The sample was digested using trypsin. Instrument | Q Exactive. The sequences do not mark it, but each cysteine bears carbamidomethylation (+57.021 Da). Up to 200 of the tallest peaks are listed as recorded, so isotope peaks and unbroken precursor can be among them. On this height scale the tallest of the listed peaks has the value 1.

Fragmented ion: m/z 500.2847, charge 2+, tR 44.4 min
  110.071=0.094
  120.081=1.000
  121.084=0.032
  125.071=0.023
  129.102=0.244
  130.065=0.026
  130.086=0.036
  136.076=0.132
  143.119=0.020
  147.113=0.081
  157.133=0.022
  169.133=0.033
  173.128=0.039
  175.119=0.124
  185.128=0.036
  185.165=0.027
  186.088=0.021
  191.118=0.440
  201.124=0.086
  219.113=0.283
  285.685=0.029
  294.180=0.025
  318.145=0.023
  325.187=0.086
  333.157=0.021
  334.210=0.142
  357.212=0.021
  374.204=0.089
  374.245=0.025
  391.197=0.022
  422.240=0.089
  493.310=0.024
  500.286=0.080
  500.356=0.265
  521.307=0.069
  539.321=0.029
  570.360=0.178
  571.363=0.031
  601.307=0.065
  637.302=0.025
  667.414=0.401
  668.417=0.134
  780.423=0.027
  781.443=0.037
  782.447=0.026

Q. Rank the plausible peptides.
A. FANPPVQVK, probability 99%

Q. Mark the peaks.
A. 120.081 is imm. F, 121.084 is imm. F 13C, 129.102 is y1-H2O, 130.086 is y1-NH3, 147.113 is y1, 186.088 is int AN, 191.118 is a2, 219.113 is b2, 285.685 is y5++, 294.180 is int PPV, 325.187 is int PVQ, 333.157 is b3, 334.210 is y6++, 357.212 is y3-NH3, 422.240 is int PPVQ, 500.286 is p++, 521.307 is int PPVQV, 570.360 is y5, 571.363 is y5 13C, 667.414 is y6, 668.417 is y6 13C

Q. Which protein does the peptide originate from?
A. threonine synthase (LOC101244777, A0A3Q7GY29), residues 493 to 501.